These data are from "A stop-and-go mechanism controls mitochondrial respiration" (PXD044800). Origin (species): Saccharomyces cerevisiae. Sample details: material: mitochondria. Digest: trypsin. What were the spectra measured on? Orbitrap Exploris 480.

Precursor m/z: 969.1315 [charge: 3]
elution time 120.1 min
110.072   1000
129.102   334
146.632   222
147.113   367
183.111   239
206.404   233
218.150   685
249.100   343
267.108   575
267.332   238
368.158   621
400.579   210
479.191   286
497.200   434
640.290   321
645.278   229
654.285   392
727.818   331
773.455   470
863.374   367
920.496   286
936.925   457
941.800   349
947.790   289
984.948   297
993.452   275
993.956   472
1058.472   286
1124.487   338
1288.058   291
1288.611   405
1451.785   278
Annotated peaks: 110.072 is imm(H); 129.102 is y1-H2O; 147.113 is y1; 218.150 is y2; 249.100 is b4^2+; 267.108 is b2; 368.158 is b3; 479.191 is b4-H2O; 497.200 is b4; 645.278 is b11-H2O^2+; 654.285 is b11^2+; 727.818 is b12^2+; 773.455 is y9; 863.374 is b15^2+; 920.496 is y10; 936.925 is b16^2+; 984.948 is b17-NH3^2+; 993.452 is b17^2+; 993.956 is b17^2+ iso1; 1058.472 is b18-NH3^2+; 1288.058 is b24^2+; 1451.785 is y15
Match: (ac)-SHTETQTQQSHFGVDFLM(ox)GGVSAAIAK, high
Mods: acetylation on the N-terminus and oxidation on M18; Elemental formula: C125H193N35O43S; Error: +0.5 ppm; Protein: ADP,ATP carrier protein 1 (AAC1, P04710); Position in protein: 2-28; Observed mass: 2904.373 Da